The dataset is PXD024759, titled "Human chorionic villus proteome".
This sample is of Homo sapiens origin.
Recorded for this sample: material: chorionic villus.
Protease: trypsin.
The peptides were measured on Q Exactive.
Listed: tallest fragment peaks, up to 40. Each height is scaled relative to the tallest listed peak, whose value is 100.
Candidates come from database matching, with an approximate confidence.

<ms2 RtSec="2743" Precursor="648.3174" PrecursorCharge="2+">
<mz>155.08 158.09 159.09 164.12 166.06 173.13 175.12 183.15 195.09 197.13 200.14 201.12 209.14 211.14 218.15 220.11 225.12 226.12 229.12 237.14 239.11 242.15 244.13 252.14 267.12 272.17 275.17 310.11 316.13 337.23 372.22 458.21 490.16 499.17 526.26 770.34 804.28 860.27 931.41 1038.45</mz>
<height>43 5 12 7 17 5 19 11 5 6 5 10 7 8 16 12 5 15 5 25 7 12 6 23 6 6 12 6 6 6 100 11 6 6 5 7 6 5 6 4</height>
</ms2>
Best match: GPPLWEEDPGAK
Certainty: 99%
PTMs: none
Formula: C59H86N14O19
Calculated monoisotopic mass: 1294.6194 Da
Error: +0.7 ppm
Cleavages seen: 6 of 11
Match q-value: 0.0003
Protein: Protein disulfide-isomerase A5 (PDIA5, Q14554)
Organism: Homo sapiens
Observed mass: 1294.620 Da
Order taken from the database: G1-P2, W5-D8, A11-K12
Explained peaks:
- y4, 372.22
- b2, 155.08
- b3, 252.14
- y2, 218.15
- internal-PGA, 226.12
- Imm-W, 159.09
- y3, 275.17
- internal-PL-CO, 183.15
- y2-NH3, 201.12
- internal-PL, 211.14
- internal-PLWEED, 770.34
- internal-WE, 316.13
- y8, 931.41
- y2-H2O, 200.14